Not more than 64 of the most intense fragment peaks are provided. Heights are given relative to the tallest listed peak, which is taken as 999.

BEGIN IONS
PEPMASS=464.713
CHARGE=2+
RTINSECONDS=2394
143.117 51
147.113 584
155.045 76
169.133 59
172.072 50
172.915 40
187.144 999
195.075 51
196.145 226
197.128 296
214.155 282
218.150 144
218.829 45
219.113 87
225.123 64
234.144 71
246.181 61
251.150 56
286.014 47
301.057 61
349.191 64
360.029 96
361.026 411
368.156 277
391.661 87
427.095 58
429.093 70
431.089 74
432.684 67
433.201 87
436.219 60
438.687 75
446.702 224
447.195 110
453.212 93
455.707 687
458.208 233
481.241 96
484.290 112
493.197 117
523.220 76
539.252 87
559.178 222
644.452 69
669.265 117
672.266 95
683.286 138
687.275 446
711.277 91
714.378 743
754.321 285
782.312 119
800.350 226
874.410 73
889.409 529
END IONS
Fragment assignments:
y_1 +K: 147.113
y_2 +A: 218.150
y_3 +M: 349.191
y_4 +S: 436.219
y_6 +ND[+21.9819]: 687.275
b_6: 711.277
b_7 +A: 782.312
y_6-H2O: 669.265
b_2-NH3: 225.123
a_2: 214.155
a_7: 754.321
p-H2O^2+: 455.707
Top candidate: QINDSMAK with a sodium ion in place of a proton (+21.982 Da) (unlocalised)
Certainty: 90%
Neutral mass: 927.411 Da

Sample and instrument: The sample: organism: Bdellovibrio bacteriovorus; material: cells; extract: whole cell extract; method: Q Exactive, HCD, 120 min gradient. The proteins were cleaved with trypsin. How were the ions fragmented? By HCD.